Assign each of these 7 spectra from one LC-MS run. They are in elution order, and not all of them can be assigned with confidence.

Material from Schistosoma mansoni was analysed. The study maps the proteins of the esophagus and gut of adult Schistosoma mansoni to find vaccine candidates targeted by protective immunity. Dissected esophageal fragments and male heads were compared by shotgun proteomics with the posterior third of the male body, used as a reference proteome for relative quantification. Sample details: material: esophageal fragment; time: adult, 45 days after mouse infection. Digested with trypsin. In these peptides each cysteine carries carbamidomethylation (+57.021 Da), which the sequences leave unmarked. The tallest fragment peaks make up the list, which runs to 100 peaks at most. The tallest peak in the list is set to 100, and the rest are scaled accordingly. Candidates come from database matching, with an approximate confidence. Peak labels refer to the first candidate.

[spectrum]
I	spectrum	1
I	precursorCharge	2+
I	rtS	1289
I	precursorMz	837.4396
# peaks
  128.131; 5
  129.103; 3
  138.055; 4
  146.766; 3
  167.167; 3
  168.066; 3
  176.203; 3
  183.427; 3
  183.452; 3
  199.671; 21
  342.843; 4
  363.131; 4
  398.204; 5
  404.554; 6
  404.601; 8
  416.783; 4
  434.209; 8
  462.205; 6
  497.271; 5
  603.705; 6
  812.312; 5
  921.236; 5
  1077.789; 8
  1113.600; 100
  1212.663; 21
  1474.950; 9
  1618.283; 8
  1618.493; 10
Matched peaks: [(1113.60, "y11"), (1212.66, "y12 +V"), (363.13, "b4"), (462.21, "b5 +V"), (129.10, "y1-H2O"), (398.20, "b5-CH4SO"), (497.27, "b6-CH4SO"), (434.21, "a5")]
Matches:
1. TGM(ox)GVVPQGAAQSAQKK [60%]

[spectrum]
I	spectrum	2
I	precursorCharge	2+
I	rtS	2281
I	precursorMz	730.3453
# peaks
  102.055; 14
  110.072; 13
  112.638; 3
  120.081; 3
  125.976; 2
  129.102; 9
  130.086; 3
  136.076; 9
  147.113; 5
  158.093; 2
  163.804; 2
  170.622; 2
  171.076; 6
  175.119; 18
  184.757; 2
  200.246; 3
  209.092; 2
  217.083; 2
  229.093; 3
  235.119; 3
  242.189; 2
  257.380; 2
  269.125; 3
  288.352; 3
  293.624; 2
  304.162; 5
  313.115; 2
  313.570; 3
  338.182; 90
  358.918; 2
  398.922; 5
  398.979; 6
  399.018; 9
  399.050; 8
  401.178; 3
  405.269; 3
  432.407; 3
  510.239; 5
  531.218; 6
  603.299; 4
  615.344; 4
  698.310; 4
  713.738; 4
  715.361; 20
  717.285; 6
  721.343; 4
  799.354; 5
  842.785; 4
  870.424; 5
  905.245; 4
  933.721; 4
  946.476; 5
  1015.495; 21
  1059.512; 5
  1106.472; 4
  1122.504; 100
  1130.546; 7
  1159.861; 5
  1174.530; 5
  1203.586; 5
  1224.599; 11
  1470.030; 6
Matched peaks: [(175.12, "y1 +R"), (338.18, "y2 +Y"), (698.31, "y6"), (799.35, "y7 +T"), (1059.51, "y9 +FL"), (1174.53, "y10 +D"), (401.18, "b3 +ERD"), (1122.50, "b10"), (158.09, "y1-NH3"), (269.13, "b2-NH3"), (531.22, "b4-NH3"), (102.06, "a1"), (721.34, "precursor-H2O 2+"), (120.08, "imm F"), (136.08, "imm Y")]
Matches:
1. ERDFLTSTGDYR [99%]
Theoretical neutral mass: 1458.6739 Da; Precursor error: +1.5 ppm; Protein: dolichyl-diphosphooligosaccharide--protein glycotransferase (G4LZ93); Taxon: Schistosoma mansoni

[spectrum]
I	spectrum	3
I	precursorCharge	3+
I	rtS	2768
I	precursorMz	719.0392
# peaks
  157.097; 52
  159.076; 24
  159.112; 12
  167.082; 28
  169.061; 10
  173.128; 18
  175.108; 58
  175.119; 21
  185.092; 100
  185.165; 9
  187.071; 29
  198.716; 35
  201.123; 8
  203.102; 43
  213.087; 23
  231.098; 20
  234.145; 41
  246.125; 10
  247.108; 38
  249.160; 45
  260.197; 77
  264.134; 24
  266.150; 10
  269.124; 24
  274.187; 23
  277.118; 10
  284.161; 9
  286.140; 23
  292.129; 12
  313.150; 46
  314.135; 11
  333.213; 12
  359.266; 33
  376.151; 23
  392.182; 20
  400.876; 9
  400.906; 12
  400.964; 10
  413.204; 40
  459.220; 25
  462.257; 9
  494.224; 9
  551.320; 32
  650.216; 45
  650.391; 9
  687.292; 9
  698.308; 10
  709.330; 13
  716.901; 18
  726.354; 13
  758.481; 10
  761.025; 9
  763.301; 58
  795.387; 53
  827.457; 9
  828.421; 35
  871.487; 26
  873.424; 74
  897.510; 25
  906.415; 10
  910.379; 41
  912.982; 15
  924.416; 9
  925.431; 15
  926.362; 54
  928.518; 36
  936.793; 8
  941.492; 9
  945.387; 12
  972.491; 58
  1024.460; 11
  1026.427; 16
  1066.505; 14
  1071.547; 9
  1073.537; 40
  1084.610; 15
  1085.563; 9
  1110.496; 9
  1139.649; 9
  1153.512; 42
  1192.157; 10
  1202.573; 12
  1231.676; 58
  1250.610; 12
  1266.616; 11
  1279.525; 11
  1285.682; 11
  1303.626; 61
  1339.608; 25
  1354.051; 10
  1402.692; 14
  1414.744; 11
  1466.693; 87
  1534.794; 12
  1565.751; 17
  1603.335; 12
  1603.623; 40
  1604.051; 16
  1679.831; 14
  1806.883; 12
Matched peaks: [(260.20, "y2 +LK"), (359.27, "y3 +V"), (871.49, "y8"), (1084.61, "y10 +GR"), (1231.68, "y11 +F"), (912.98, "y16 2+"), (203.10, "b2 +TT"), (494.22, "b4 +QY"), (185.09, "b2-H2O"), (313.15, "b3-H2O"), (314.14, "b3-NH3"), (906.42, "b8-H2O"), (1266.62, "b11-H2O"), (175.11, "a2")]
Matches:
1. TTQYTETVFGRPAQTDVLK [90%]
Theoretical neutral mass: 2154.0957 Da; Precursor error: +0.0 ppm; Protein: Lamin B receptor (ERG24) (A0A3Q0KKM9); Taxon: Schistosoma mansoni

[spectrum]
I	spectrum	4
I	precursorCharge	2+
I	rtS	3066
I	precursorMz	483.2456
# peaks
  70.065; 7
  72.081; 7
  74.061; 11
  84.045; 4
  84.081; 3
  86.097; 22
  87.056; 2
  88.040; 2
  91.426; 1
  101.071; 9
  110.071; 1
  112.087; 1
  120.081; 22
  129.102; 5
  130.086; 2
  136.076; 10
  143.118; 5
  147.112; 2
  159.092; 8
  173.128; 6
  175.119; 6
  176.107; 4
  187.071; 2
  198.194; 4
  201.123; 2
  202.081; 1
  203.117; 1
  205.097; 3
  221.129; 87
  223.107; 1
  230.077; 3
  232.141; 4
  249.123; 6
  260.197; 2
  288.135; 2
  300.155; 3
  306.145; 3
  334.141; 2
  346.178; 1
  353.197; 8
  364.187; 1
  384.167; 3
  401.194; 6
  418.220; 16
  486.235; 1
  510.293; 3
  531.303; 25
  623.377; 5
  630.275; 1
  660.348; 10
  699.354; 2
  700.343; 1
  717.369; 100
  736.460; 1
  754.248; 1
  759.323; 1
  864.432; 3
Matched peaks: [(175.12, "y1 +R"), (232.14, "y2 +G"), (418.22, "y3 +W"), (531.30, "y4 +I"), (660.35, "y5 +E"), (717.37, "y6 +G"), (864.43, "y7 +F"), (249.12, "b2 +TF"), (306.15, "b3 +G"), (401.19, "y3-NH3"), (699.35, "y6-H2O"), (700.34, "y6-NH3"), (288.14, "b3-H2O"), (74.06, "a1"), (221.13, "a2"), (187.07, "internal GE"), (205.10, "internal FG"), (300.16, "internal GEI"), (334.14, "internal FGE"), (486.24, "internal GEIW"), (84.05, "imm E-H2O"), (86.10, "imm L/I"), (112.09, "imm R-NH3"), (120.08, "imm F"), (159.09, "imm W")]
Matches:
1. TFGEIWGR [99%]
Theoretical neutral mass: 964.4767 Da; Precursor error: -0.0 ppm; Protein: Tetraspanin, putative (G4LWW2); Taxon: Schistosoma mansoni

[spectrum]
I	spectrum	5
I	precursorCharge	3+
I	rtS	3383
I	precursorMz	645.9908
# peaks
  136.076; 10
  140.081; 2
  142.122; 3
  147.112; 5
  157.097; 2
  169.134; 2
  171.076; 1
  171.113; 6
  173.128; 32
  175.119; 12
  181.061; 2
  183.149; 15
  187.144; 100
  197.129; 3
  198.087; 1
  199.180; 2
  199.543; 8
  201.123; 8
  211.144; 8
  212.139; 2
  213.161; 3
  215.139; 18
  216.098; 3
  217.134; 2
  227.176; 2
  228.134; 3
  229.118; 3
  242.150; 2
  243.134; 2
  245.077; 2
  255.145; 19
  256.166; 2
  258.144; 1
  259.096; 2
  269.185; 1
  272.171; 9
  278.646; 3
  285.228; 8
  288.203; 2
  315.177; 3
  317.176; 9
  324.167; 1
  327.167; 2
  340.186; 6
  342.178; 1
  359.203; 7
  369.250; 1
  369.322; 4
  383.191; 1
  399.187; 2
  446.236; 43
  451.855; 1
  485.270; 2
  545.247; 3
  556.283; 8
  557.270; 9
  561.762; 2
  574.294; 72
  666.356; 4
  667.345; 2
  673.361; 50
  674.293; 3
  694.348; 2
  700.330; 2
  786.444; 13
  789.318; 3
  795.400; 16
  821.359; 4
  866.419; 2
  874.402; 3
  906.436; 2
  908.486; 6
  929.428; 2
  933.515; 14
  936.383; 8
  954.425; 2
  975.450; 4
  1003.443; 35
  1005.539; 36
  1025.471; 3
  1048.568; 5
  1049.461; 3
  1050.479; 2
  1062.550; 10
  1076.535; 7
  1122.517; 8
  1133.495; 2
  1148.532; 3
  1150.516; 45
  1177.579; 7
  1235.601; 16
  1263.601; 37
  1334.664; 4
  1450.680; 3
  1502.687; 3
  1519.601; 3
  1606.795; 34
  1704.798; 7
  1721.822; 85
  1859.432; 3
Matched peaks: [(175.12, "y1 +R"), (272.17, "y2 +P"), (359.20, "y3 +S"), (446.24, "y4 +S"), (574.29, "y5 +Q"), (673.36, "y6 +V"), (786.44, "y7 +L"), (933.52, "y8 +F"), (1062.55, "y9 +E"), (1177.58, "y10 +D"), (667.35, "y11 2+ +R"), (1606.80, "y13 +SW"), (1721.82, "y14 +D"), (215.14, "b2 +TL"), (874.40, "b7"), (1003.44, "b8 +E"), (1150.52, "b9 +F"), (1263.60, "b10 +L"), (255.15, "y2-NH3"), (342.18, "y3-NH3"), (556.28, "y5-H2O"), (557.27, "y5-NH3"), (278.65, "y5-H2O 2+"), (1704.80, "y14-NH3"), (197.13, "b2-H2O"), (399.19, "b4-H2O"), (1133.50, "b9-NH3"), (187.14, "a2"), (975.45, "a8"), (1122.52, "a9"), (1235.60, "a10"), (198.09, "internal QS-H2O"), (201.12, "internal LD-CO"), (213.16, "internal LV"), (216.10, "internal QS"), (228.13, "internal VQ"), (229.12, "internal LD"), (245.08, "internal DE"), (545.25, "internal DSWR")]
Matches:
1. TLDSWRDEFLVQSSPR [99%]
Theoretical neutral mass: 1934.9486 Da; Precursor error: +1.0 ppm; Protein: Putative rab9 and (G4V6R4); Taxon: Schistosoma mansoni

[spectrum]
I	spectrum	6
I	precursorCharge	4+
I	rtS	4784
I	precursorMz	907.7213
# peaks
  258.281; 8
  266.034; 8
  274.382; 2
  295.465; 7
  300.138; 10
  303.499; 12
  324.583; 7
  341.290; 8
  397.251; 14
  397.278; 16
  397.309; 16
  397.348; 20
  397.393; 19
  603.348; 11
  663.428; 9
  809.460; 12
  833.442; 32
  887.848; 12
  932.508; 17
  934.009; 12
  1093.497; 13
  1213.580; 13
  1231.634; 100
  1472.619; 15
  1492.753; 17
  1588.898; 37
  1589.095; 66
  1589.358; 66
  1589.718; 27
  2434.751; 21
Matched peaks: [(603.35, "y6"), (833.44, "y8 +TE"), (932.51, "y9 +V"), (1231.63, "y12 +PMA"), (300.14, "internal PMA")]
Matches:
1. KTPLTFPLSSSNTKDYFENLLPMAVTEAVNTAK [60%]

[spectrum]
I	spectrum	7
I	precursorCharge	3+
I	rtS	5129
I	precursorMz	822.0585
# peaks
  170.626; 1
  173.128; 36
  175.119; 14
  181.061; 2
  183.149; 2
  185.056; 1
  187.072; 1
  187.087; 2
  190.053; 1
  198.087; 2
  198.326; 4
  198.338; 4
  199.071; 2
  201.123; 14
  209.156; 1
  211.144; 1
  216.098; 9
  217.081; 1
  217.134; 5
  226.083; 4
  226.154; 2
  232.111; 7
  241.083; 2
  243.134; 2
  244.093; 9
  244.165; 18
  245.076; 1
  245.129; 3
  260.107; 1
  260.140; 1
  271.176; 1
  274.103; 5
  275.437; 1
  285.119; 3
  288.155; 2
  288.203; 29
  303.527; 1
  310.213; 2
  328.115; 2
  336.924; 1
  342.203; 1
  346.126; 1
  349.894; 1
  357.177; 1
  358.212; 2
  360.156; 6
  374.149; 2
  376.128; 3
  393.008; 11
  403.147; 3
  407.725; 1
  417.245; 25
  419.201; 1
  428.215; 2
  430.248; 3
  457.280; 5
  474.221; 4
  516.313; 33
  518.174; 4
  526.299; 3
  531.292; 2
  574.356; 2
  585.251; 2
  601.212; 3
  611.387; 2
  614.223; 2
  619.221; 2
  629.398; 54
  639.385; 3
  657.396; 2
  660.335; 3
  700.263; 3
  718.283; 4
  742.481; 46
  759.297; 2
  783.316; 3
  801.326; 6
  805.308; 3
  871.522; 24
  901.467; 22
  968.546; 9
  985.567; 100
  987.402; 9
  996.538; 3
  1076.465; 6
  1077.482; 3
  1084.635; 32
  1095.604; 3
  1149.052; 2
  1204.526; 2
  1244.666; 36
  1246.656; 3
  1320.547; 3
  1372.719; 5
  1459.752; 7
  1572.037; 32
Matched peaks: [(175.12, "y1 +R"), (288.20, "y2 +L"), (417.25, "y3 +E"), (516.31, "y4 +V"), (629.40, "y5 +L"), (742.48, "y6 +L"), (871.52, "y7 +E"), (985.57, "y8 +N"), (1084.64, "y9 +V"), (1244.67, "y10 +C"), (1372.72, "y11 +Q"), (1459.75, "y12 +S"), (201.12, "b2 +SL"), (288.16, "b3 +S"), (474.22, "b5 +GE"), (718.28, "b7 +ED"), (271.18, "y2-NH3"), (611.39, "y5-H2O"), (968.55, "y8-NH3"), (585.25, "b6-H2O"), (801.33, "b8-H2O"), (987.40, "b9-H2O"), (173.13, "a2"), (187.07, "internal GE"), (198.09, "internal SQ-H2O"), (199.07, "internal DT-H2O"), (216.10, "internal SQ"), (217.08, "internal DT"), (226.08, "internal NE-H2O"), (232.11, "internal CV-CO"), (243.13, "internal EL"), (244.09, "internal NE"), (245.08, "internal ED"), (260.11, "internal CV"), (274.10, "internal SGE"), (328.12, "internal EDT-H2O"), (342.20, "internal LVE"), (346.13, "internal EDT"), (357.18, "internal NEL"), (374.15, "internal CVN"), (376.13, "internal SQC"), (403.15, "internal SGEE")]
Matches:
1. SLSGEEDTWSQCVNELLVELR [99%]
Theoretical neutral mass: 2463.1588 Da; Precursor error: -2.1 ppm
Further peaks fit a co-eluting peptide: FPIVSIEDPFDQDDWETWPK, 3+, precursor 822.05. Ions: y2 244.17, b2 245.13, b3 358.21, y3 430.25, b4 457.28, y4 531.29, b6 657.40, y5 660.34, b8 901.47, y8 1076.47, y9 1204.53